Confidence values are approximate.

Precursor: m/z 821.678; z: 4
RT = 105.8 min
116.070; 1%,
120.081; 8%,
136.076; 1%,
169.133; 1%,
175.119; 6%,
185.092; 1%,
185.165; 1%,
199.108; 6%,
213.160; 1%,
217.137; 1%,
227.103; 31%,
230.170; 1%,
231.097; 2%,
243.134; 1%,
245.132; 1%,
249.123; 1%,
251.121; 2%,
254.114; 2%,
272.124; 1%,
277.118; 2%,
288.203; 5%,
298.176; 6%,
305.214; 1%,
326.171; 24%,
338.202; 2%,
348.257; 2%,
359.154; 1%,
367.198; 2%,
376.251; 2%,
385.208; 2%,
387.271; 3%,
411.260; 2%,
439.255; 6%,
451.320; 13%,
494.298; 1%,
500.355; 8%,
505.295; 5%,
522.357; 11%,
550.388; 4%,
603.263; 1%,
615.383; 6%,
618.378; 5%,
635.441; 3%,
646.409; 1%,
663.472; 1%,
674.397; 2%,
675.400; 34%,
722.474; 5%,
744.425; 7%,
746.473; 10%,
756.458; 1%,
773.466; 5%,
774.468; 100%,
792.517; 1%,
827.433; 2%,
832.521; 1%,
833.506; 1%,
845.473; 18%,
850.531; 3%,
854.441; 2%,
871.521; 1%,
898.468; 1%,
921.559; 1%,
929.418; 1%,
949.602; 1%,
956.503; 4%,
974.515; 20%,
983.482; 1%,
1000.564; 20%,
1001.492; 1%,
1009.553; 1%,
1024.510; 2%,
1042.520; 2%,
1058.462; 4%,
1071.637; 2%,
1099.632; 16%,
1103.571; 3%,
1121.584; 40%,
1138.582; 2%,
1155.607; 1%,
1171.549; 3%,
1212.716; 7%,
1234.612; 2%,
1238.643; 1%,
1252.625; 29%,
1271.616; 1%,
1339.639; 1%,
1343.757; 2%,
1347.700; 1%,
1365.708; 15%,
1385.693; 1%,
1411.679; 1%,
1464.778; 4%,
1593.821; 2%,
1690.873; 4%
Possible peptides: {"SPSLPPTFAGSLTELEDSFTEQVQSLAK(tmtpro)": 0.99}
PTMs: a TMTpro tag on K28
Molecular formula: C140[13C]7H232N32[15N]2O50
Calculated mass: 3282.6832 Da
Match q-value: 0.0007
Protein match: IQ motif and SEC7 domain-containing protein 3 (Iqsec3, Q76M68)
Organism: Rattus norvegicus
Order not fixed by the main ion series: S1-P2, P5-F8, G10-S11, T13-E14, L15-Q22
Fragment assignments: {"120.08": "imm. F", "185.09": "b2", "254.11": "b3-H2O", "272.12": "b3", "305.21": "intact tag", "367.20": "b4-H2O", "385.21": "b4", "451.32": "y1", "522.36": "y2", "635.44": "y3", "722.47": "y4", "827.43": "b8", "832.52": "y5-H2O", "833.51": "y5-NH3", "850.53": "y5", "898.47": "b9", "949.60": "y6", "1024.51": "b11-H2O", "1042.52": "b11", "1121.58": "y17++", "1155.61": "b12", "1238.64": "b13-H2O", "1385.69": "b14"}

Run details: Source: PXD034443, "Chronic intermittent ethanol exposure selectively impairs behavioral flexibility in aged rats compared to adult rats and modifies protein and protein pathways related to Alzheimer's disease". Organism(s): Rattus norvegicus. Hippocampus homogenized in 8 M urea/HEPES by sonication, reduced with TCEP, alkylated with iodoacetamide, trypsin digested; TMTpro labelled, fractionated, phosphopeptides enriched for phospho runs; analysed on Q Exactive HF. Proteolysis: trypsin. Spectrometer: Q Exactive HF.